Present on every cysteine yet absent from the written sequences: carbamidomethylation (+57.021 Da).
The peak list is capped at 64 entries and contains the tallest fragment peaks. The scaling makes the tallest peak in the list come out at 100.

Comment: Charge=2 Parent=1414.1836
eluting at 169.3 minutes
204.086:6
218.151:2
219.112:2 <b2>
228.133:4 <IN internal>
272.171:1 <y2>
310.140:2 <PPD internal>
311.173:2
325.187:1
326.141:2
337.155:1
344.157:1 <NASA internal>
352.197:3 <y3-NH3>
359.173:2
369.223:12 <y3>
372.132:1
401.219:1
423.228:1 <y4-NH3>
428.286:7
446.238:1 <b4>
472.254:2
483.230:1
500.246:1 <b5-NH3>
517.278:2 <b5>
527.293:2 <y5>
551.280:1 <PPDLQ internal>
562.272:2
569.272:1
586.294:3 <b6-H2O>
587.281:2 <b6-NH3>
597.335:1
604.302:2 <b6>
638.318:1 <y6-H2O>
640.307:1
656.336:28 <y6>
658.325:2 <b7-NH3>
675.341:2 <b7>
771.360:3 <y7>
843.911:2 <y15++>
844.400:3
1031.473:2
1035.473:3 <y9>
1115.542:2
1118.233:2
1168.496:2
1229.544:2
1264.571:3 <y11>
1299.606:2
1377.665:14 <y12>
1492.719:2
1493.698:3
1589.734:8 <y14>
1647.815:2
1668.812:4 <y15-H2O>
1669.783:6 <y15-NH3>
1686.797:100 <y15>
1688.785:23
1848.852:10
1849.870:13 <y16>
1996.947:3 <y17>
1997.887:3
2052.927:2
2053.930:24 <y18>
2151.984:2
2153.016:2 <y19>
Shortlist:
- AFINASAVGFYPPDLQTTYDESAPPR: 0.99
PTMs: none | Precursor mass error: +0.9 ppm | Matched intensity: 73% | Bonds covered: 18 of 25 | Residues the ladder does not order: A1-F2, I3-N4, P13-D14, Q16-T17, T18-Y19, S22-A23, P25-R26

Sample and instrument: Species: Schistosoma mansoni. Experimental condition: material: male posterior third (back end); time: adult, 45 days after mouse infection; sex: male. The proteins were cleaved with trypsin.